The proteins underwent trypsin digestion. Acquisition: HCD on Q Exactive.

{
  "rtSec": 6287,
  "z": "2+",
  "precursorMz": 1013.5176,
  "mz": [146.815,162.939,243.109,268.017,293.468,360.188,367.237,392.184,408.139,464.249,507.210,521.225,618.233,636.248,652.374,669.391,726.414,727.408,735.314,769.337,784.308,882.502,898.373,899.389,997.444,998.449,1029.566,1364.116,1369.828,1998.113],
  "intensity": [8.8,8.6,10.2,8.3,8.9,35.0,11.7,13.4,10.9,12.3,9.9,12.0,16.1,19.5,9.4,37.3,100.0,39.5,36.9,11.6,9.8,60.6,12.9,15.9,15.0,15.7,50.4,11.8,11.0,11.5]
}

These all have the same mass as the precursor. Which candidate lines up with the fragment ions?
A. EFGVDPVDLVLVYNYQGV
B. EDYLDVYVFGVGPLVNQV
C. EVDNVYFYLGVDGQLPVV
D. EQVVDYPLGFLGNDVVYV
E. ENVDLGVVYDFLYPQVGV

Choose B, EDYLDVYVFGVGPLVNQV. Matching b and y ions: 0 for A, 11 for B, 1 for C, 0 for D and 0 for E.

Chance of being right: 99%
Marked peaks: 243.109 NQ internal, 360.188 y3+, 408.139 b3+, 507.210 DYLD internal, 521.225 b4+, 618.233 b5-H2O+, 636.248 b5+, 652.374 y6-NH3+, 669.391 y6+, 726.414 y7+, 735.314 b6+, 882.502 y9+, 898.373 b7+, 997.444 b8+, 998.449 b8+ 13C, 1029.566 y10+